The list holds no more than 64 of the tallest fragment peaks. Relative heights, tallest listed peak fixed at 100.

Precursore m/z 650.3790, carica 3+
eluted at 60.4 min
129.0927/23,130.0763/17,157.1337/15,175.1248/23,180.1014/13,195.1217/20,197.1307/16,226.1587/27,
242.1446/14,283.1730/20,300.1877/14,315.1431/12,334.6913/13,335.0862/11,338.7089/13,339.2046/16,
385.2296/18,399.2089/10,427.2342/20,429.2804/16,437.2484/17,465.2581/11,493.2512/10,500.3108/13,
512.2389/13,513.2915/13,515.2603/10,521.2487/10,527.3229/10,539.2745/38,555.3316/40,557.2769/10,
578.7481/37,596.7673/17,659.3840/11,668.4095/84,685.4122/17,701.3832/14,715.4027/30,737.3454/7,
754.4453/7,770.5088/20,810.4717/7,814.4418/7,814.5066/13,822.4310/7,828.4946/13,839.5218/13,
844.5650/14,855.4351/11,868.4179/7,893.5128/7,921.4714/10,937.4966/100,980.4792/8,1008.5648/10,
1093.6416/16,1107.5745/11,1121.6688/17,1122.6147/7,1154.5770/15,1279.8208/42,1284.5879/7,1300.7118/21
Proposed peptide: RVEVALPGDLALGGTAGPKK
Certainty: 0.90
Modified residues: none
Precursor mass error: +2.4 ppm
Explained intensity: 29%
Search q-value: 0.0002
Protein match: Biotin-dependent acyl-coenzyme A carboxylase alpha3 subunit (Cgl0700, Q79VI2)
Position in protein: 487-506
Taxon: Corynebacterium glutamicum
Precursor neutral mass: 1948.115 Da
Matched peaks: 429.2804 is y4; 500.3108 is y5; 715.4027 is y8; 828.4946 is y9; 555.3316 is b5; 668.4095 is b6; 937.4966 is b9; 810.4717 is y9-H2O; 893.5128 is b19-NH3(2+); 283.1730 is internal-GPK

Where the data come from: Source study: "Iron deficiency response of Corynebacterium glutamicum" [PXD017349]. Biological source: Corynebacterium glutamicum ATCC 13032. The sample: strain: ATCC 13032; genotype: wild type; material: cells; medium: glucose minimal medium; time: late exponential phase; treatment: regular iron; dose: 36 µM iron. Protein cleavage by trypsin. The instrument was TripleTOF 6600.